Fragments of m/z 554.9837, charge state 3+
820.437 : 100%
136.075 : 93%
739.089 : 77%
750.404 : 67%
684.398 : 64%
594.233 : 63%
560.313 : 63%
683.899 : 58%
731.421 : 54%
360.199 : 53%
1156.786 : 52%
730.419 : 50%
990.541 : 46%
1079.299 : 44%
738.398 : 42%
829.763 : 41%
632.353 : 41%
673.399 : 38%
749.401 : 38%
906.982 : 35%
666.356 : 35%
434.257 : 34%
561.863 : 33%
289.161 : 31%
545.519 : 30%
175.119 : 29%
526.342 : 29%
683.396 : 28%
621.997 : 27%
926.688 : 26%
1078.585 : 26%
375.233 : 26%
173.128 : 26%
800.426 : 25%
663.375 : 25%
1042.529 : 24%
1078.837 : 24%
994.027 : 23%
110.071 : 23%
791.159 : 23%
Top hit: [+304.2071]-ELSDALGISIAGGR (confident, 99%)
Formula: C65[13C]7H124N18[15N]2O24; Precursor error: +1.2 ppm; Intensity explained: 29%; Bond coverage: 9 of 13; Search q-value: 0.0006; Protein match: InaD-like protein (PATJ, Q8NI35); Position in protein: 1682-1695; Species: Homo sapiens; Residues the ladder does not order: L2-D4, S9-I10
Peaks accounted for: y1 = 175.119 | y3 = 289.161 | y4 = 360.199 | b1 = 434.257 | y6 = 560.313 | y7 = 673.399 | y8 = 730.419 | b4 = 749.401 | b5 = 820.437 | b7 = 990.541

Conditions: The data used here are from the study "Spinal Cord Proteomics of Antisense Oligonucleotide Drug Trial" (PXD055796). Species sampled: Homo sapiens. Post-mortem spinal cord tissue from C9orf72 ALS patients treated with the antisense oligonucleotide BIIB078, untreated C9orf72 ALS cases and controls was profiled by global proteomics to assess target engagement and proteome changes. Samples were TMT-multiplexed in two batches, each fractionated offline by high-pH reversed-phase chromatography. The sample: run type: fraction series; material: spinal cord tissue; extract: high-pH reversed-phase peptide fraction; fraction: 87. Digestion: trypsin. The fragmentation method was HCD, and the measurements were made on Orbitrap Astral.